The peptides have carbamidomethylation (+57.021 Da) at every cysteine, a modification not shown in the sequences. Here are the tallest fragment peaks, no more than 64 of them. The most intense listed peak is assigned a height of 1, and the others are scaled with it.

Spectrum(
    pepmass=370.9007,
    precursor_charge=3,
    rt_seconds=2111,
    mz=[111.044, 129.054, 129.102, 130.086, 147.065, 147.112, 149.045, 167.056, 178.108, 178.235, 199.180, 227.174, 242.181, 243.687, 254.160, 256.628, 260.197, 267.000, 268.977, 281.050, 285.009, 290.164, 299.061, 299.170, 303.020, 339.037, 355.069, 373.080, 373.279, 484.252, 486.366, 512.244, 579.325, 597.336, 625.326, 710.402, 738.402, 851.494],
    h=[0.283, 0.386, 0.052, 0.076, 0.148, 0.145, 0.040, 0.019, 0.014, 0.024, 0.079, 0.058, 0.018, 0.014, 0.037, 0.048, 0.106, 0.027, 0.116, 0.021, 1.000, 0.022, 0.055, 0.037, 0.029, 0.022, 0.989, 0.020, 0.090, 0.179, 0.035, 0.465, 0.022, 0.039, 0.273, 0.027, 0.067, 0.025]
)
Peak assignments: 129.102 [y1-H2O] | 130.086 [y1-NH3] | 147.112 [y1] | 243.687 [y4^2] | 254.160 [b2] | 256.628 [b4^2] | 260.197 [y2] | 373.279 [y3] | 484.252 [a4] | 486.366 [y4] | 512.244 [b4] | 597.336 [a5] | 625.326 [b5] | 738.402 [b6] | 851.494 [b7]
Rank 1: PREEIILIK
Estimated confidence: 99%
Calculated monoisotopic mass: 1109.6808 Da
Precursor mass error: -0.5 ppm
Share of listed intensity explained: 32%
Cleavages seen: 6 of 8
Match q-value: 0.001
Protein: Regulatory protein zeste (z, P09956)
Organism: Drosophila melanogaster
Residues whose order the peaks leave open: P1-R2

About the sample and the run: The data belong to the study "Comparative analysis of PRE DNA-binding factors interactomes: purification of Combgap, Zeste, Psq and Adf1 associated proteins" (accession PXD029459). Taxonomy: Drosophila melanogaster. Sample details: strain: S2 cells; material: nuclear extract; extract: immunoprecipitation eluate. Proteins were proteolysed with trypsin. Instrument | Orbitrap Fusion Lumos.